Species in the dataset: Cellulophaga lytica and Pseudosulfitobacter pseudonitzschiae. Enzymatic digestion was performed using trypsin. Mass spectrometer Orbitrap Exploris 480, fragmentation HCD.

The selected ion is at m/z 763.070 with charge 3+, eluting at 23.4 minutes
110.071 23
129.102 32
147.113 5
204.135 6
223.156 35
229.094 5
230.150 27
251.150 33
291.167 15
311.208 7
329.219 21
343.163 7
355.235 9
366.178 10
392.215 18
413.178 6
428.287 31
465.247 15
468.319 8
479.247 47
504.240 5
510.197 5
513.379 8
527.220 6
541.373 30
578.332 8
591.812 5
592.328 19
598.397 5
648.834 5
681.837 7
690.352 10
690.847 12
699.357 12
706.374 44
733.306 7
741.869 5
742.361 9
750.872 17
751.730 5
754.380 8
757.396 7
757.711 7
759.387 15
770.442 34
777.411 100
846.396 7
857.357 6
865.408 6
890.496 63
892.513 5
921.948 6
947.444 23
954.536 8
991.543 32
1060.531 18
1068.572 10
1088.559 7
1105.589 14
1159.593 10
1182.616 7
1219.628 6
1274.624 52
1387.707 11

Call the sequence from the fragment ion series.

Precursor m/z 763.070, charge 3+, neutral mass 2286.188 Da.

From the C-terminus, the y series, with water plus one proton (19.018) as its origin:
y1 147.113: +128.095 = K
y2 204.135: +57.022 = G
y3 291.167: +87.032 = S
y4 392.215: +101.048 = T
y5 479.247: +87.032 = S
y6 592.328: +113.081 = L/I
y7 706.374: +114.046 = N
y8 777.411: +71.037 = A
y9 890.496: +113.085 = L/I
y10 991.543: +101.047 = T
y11 1105.589: +114.046 = N
y12 1219.628: +114.039 = N
Spacing between the final y ion and MH+: 1067.57 = residues left unassigned

Here is the b series, read from the N-terminus and starting from a proton (1.007):
b2 230.150: +229.143 = a gap, perhaps K + T
b3 329.219: +99.069 = V
b4 428.287: +99.068 = V
b5 541.373: +113.086 = L/I
b6 598.397: +57.024 = G
b8 770.442: +172.045 = a gap, perhaps D + G
b10 954.536: +184.094 = a gap, perhaps P + S
b11 1068.572: +114.036 = N
b12 1182.616: +114.044 = N

Result: <229.143>VVLG<172.045><184.094>NNNTLANLSTSGK, incomplete where a mass is shown. Mass does not tell L from I, so L stands for either.

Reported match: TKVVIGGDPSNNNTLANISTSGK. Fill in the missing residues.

TK accounts for the 229.143 gap (calc. 229.143).
GD accounts for the 172.045 gap (calc. 172.048).
PS accounts for the 184.094 gap (calc. 184.085).
Total: 2286.182 Da calculated, 2286.188 Da from the precursor.

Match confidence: secure
Assigned peaks: 147.113 y1, 204.135 y2, 291.167 y3, 392.215 y4, 479.247 y5, 592.328 y6, 706.374 y7, 777.411 y8, 890.496 y9, 991.543 y10, 1105.589 y11, 1219.628 y12, 759.387 y15^2+, 230.150 b2, 329.219 b3, 428.287 b4, 541.373 b5, 598.397 b6, 770.442 b8, 954.536 b10, 1068.572 b11, 1182.616 b12, 591.812 b12^2+, 648.834 b13^2+, 699.357 b14^2+, 129.102 y1-H2O, 1088.559 y11-NH3, 750.872 y15-NH3^2+, 865.408 y18-NH3^2+, 921.948 y19-NH3^2+, 311.208 b3-H2O, 690.352 b14-H2O^2+, 690.847 b14-NH3^2+, 513.379 a5, 757.396 precursor-NH3^3+, 229.094 int(NN), 343.163 int(IGGD), 413.178 int(PSNN), 527.220 int(PSNNN)